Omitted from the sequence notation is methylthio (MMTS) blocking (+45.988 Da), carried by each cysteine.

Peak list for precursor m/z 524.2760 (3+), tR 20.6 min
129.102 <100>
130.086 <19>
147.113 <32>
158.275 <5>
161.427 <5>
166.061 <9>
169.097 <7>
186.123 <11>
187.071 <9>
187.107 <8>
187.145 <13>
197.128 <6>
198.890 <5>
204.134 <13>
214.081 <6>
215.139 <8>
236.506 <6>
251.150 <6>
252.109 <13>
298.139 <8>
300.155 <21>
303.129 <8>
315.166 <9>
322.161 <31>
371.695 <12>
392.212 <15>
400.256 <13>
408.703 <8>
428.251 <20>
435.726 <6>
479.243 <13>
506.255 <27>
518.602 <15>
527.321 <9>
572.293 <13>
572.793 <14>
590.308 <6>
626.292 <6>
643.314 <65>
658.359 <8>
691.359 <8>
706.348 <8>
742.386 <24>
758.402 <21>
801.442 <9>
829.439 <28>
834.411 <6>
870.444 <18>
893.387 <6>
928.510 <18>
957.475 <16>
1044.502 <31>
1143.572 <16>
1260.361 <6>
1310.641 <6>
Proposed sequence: KGEIVSSGAVHNSTGK
Estimated confidence: 99%
Mods: none
Elemental formula: C65H111N21O24
Monoisotopic mass: 1569.8111 Da
Precursor error: -3.1 ppm
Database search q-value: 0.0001
Protein: GYF domain-containing protein (AXG93_1962s1710, A0A176WEG7)
Position in protein: 261-276
Protein's organism: Marchantia polymorpha
Peak identities:
  129.102 y1-H2O
  130.086 y1-NH3
  147.113 y1
  169.097 b2-NH3
  186.123 b2
  187.071 internal-GE
  187.107 y2-NH3
  204.134 y2
  252.109 internal-HN
  298.139 b3-NH3
  300.155 internal-GEI
  303.129 internal-NST
  315.166 b3
  322.161 y6++
  371.695 y7++
  392.212 y4
  400.256 a4
  428.251 b4
  435.726 y9++
  479.243 y10++
  506.255 y5
  518.602 precursor-NH3+++
  527.321 b5
  572.293 y12++
  572.793 y12++ iso1
  590.308 b12++
  626.292 y6-NH3
  643.314 y6
  742.386 y7
  758.402 b8
  801.442 a9
  829.439 b9
  870.444 y9
  928.510 b10
  957.475 y10
  1044.502 y11
  1143.572 y12

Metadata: The analysed material came from Marchantia polymorpha. Cleaved with trypsin. The spectra come from Orbitrap Exploris 480, and fragmentation was by HCD.